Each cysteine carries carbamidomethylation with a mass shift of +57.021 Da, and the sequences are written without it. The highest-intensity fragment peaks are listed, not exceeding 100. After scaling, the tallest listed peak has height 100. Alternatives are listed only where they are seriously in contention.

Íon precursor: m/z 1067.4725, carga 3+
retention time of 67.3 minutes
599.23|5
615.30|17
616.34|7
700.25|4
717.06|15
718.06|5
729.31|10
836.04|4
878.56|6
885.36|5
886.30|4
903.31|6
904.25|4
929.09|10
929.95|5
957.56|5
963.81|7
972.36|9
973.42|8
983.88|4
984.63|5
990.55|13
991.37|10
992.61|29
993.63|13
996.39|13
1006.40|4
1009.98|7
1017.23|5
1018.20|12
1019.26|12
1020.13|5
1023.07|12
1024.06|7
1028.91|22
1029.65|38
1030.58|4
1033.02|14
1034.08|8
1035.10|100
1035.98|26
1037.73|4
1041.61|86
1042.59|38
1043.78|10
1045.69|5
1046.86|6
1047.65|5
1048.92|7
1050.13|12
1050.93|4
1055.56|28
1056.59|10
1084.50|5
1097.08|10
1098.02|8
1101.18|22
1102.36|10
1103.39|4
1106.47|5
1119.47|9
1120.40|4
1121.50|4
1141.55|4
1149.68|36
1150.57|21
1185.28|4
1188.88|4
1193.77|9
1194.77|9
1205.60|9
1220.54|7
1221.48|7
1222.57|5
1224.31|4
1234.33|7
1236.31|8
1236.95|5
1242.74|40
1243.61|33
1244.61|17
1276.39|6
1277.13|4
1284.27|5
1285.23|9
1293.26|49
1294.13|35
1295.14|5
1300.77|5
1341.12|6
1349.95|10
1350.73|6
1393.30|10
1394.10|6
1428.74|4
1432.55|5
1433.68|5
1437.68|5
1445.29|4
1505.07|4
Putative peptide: VDNSSLTGESEPQTRS[Phospho]PDFTNENPLETR, 0.80; VDNSSLTGESEPQTRSPDFT[Phospho]NENPLETR, 0.10; VDNSSLTGESEPQT[Phospho]RSPDFTNENPLETR, 0.05
The fragments leave the site open.
Precursor neutral mass: 3199.396 Da
Labelled peaks for the first candidate:
  615.30 y5
  729.31 y6
  972.36 y8
  1220.54 y10
  1432.55 y12
  929.09 y15^2
  1041.61 y17^2
  1149.68 y19^2
  1242.74 y21^2
  1393.30 y24^2
  996.39 y26^3
  903.31 b9
  990.55 b10
  1119.47 b11
  1097.08 y18-H2O^2
  1193.77 y21-H3PO4^2
  836.04 b16-H3PO4^2
  717.06 y12^2 or b7
  992.61 y17-H3PO4^2 or y16^2
  1055.56 b19-H2O^2 or y9-H2O
  1293.26 y22^2 or b24-H3PO4^2
  1349.95 y23^2 or b25-H3PO4^2
  1035.10 precursor-H3PO4^3
  904.25 b9+i
  991.37 b10+i
  1120.40 b11+i
  1433.68 y12+i

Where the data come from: The sample was obtained from Mus musculus. Experimental condition: material: hippocampus; time: 9 months of age; extract: TiO2-enriched phosphopeptides. Enzyme used for proteolysis: trypsin. Instrument used: LTQ Orbitrap Elite. Fragmentation used: CID. Low-resolution MS/MS; allow 0.5 m/z on fragment masses.